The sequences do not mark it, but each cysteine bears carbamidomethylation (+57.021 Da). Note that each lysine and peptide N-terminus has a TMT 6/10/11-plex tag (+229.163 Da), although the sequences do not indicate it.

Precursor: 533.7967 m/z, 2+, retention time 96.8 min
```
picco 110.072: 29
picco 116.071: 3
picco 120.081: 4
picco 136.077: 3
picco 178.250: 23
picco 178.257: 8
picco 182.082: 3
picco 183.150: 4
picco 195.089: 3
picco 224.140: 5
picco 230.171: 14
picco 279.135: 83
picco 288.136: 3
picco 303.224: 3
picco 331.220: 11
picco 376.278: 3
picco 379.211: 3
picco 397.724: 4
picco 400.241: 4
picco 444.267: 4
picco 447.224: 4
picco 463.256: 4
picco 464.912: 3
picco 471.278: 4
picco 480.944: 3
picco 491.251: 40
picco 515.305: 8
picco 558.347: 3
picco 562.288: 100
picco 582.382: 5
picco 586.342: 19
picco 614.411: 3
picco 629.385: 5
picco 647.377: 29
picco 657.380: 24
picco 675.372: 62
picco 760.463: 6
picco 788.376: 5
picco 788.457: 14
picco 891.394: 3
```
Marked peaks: 562.288: b3 | 279.135: y2 | 675.372: b4 | 491.251: b2 | 647.377: a4 | 788.457: b5 | 230.171: cleaved tag | 331.220: b1 | 760.463: a5 | 463.256: a2 | 303.224: a1 | 182.082: y1 | 136.077: imm. Y
Top candidate: TCAILPY
Reliability: 98%
Monoisotopic mass: 1065.5732 Da
Precursor error: +5.3 ppm
Intensity explained: 66%
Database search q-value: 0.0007
Protein's organism: Desulfitobacterium hafniense
Precursor neutral mass: 1065.579 Da
Peptide ends: one end was not made by the enzyme
Order not shown by the fragments: none

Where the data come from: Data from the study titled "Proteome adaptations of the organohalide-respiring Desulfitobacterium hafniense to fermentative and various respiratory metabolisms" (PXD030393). Organism(s): Desulfitobacterium hafniense DCB-2. The sample: strain: DCB-2; material: cells; extract: OFF-Gel peptide fraction; fraction: 04. Proteolysis was carried out with trypsin. Note that the data were acquired on Orbitrap Fusion Lumos with HCD fragmentation.